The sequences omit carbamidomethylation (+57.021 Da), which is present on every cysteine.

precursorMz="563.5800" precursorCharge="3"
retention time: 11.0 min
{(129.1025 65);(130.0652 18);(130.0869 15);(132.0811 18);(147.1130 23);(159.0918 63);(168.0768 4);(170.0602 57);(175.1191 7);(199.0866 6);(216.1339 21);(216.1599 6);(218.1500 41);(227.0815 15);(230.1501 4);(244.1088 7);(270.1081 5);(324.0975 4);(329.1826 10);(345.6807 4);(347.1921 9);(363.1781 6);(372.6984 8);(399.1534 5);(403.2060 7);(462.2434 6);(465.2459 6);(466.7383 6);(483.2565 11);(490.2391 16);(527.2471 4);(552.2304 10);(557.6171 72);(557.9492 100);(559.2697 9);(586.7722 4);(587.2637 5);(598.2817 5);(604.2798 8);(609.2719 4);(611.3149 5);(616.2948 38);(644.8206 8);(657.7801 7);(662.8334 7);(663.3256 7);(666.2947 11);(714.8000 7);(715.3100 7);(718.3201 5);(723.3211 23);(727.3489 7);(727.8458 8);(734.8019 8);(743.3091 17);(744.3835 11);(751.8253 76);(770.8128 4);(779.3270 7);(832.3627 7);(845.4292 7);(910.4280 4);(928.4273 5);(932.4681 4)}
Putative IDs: {"WGNNNRDNNNSNNR": "99%"}
PTMs: none | Molecular formula: C64H97N29O26 | Theoretical neutral mass: 1687.7160 Da | Mass error: +1.3 ppm | Protein match: Heterogeneous nuclear ribonucleoprotein U-like protein 1 (HNRNPUL1, Q9BUJ2) | Protein positions: 672-685 | Species: Homo sapiens | Observed mass: 1687.718 Da | Order taken from the database: N5-D7
Fragment matches:
175.1191 → y1
403.2060 → y3
490.2391 → y4
604.2798 → y5
718.3201 → y6
832.3627 → y7
609.2719 → y10^2
666.2947 → y11^2
723.3211 → y12^2
751.8253 → y13^2
244.1088 → b2
657.7801 → y11-NH3^2
714.8000 → y12-NH3^2
743.3091 → y13-NH3^2
159.0918 → imm W

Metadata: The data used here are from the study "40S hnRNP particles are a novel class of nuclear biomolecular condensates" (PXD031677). Species of origin: Homo sapiens. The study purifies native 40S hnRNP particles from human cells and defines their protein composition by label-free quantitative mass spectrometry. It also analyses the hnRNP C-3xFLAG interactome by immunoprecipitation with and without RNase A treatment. Proteins were digested with trypsin.